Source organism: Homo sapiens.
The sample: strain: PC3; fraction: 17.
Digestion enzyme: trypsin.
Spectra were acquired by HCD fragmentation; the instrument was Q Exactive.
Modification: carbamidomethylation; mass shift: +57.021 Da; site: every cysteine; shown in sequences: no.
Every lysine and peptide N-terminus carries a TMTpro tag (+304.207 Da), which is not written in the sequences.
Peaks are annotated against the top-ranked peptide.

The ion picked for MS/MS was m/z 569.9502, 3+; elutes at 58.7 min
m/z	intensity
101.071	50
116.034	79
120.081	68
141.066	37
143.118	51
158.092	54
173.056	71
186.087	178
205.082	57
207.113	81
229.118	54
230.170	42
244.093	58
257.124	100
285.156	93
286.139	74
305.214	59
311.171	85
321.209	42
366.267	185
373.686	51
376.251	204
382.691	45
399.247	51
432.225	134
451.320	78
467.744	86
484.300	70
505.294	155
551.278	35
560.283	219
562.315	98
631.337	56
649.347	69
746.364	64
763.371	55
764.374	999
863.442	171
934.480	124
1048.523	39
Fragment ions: 205.08: y2 +AD, 376.25: b1 +A, 505.29: b2 +E, 562.32: b3 +G, 649.35: b4 +S, 764.37: b5 +D, 863.44: b6 +V, 934.48: b7 +A, 1048.52: b8 +N, 116.03: y1-H2O, 244.09: y3-H2O, 631.34: b4-H2O, 746.36: b5-H2O, 158.09: int(AN-CO), 173.06: int(DG), 186.09: int(AN), 229.12: int(LD), 257.12: int(ANA), 285.16: int(VAN), 286.14: int(DVA), 305.21: whole tag
Sequence: AEGSDVANAVLDGAD
Confidence: very high, 99%
Alternative assignments: none found
Chemical formula: C64[13C]7H115N17[15N]2O29; Calculated mass: 1706.8284 Da; Precursor mass error: +0.2 ppm; Explained intensity: 66%; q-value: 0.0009; Source protein: Pyruvate kinase PKM (PKM, P14618); Position in protein: 343-357; Protein's organism: Homo sapiens; Order taken from the database: A9-G13, A14-D15